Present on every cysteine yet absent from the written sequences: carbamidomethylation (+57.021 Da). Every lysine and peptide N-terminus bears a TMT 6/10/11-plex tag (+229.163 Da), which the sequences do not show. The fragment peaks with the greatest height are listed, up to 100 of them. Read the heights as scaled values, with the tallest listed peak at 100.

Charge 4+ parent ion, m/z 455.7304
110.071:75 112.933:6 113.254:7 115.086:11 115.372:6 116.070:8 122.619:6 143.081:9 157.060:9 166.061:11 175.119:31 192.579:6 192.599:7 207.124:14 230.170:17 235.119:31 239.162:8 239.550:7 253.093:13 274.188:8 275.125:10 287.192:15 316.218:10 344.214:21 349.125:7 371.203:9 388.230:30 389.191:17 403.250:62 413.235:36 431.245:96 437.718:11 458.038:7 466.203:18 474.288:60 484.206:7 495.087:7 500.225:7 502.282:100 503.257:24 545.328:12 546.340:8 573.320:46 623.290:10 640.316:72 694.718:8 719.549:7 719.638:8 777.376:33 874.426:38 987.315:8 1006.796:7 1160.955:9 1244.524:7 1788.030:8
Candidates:
1) GGSAAATSNPHHDNVR (near certain)
Modified residues: only the fixed ones
Elemental formula: C71[13C]4H119N26[15N]O26
Calculated monoisotopic mass: 1818.8924 Da
Bonds covered: 12 of 15
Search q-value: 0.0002
Protein match: Mitochondrial fission factor (MFF, Q9GZY8)
Organism: Homo sapiens
Precursor neutral mass: 1818.892 Da
Peak assignments: 110.071 imm H, 115.086 AA-28 internal, 143.081 AA internal, 175.119 y1, 207.124 PH-28 internal, 230.170 intact tag, 235.119 PH internal, 253.093 HD internal, 274.188 y2, 275.125 HH internal, 287.192 b1, 316.218 a2, 344.214 b2, 371.203 y3-17, 388.230 y3, 389.191 y6^2+, 403.250 a3, 413.235 b3-18, 431.245 b3, 437.718 y7^2+, 466.203 HDNV internal, 474.288 a4, 502.282 b4, 503.257 y4, 545.328 a5, 573.320 b5, 623.290 y5-17, 640.316 y5, 777.376 y6, 874.426 y7

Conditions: The sample was taken from Homo sapiens. The sample: strain: KKU-100; material: biliary tract cancer cells; extract: whole proteome. Protease: trypsin. The data come from Q Exactive.